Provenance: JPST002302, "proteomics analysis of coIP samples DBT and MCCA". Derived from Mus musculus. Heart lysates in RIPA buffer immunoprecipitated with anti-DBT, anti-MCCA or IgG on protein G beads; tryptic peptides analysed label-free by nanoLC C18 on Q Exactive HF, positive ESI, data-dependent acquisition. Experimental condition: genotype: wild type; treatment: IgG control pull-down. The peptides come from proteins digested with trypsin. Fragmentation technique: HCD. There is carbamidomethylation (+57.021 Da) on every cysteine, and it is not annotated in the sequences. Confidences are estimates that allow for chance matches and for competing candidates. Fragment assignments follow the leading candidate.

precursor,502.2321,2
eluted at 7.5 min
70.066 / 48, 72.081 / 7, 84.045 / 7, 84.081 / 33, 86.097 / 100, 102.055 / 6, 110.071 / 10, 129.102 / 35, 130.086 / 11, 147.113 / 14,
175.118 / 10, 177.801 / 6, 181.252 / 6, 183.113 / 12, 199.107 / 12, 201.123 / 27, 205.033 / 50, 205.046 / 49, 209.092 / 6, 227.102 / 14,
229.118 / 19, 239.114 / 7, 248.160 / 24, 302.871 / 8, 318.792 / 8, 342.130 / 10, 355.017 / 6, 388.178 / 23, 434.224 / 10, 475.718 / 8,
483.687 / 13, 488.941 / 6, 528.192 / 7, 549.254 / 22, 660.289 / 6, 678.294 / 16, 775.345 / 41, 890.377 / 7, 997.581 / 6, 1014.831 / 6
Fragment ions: {"70.066": "immonium P", "84.045": "immonium E-H2O", "84.081": "immonium K-NH3", "86.097": "immonium L/I", "102.055": "immonium E", "129.102": "y(1)-H2O", "130.086": "y(1)-NH3", "147.113": "y(1)", "199.107": "int PE-CO", "201.123": "a(2)", "209.092": "int PE-H2O", "227.102": "int PE", "229.118": "b(2)", "248.160": "y(2)", "342.130": "int DPE", "388.178": "y(7)^2", "434.224": "y(4)", "528.192": "int PEDGE", "549.254": "y(5)", "660.289": "y(6)-H2O", "678.294": "y(6)", "775.345": "y(7)", "890.377": "y(8)"}
Suggested sequence: IDPEDGETK
ID confidence: 99%
Modifications: none
Chemical formula: C41H66N10O19
Theoretical neutral mass: 1002.4506 Da
Mass error: -0.9 ppm
Bonds covered: 7 of 8
Measured neutral mass: 1002.450 Da
Order taken from the database: G6-E7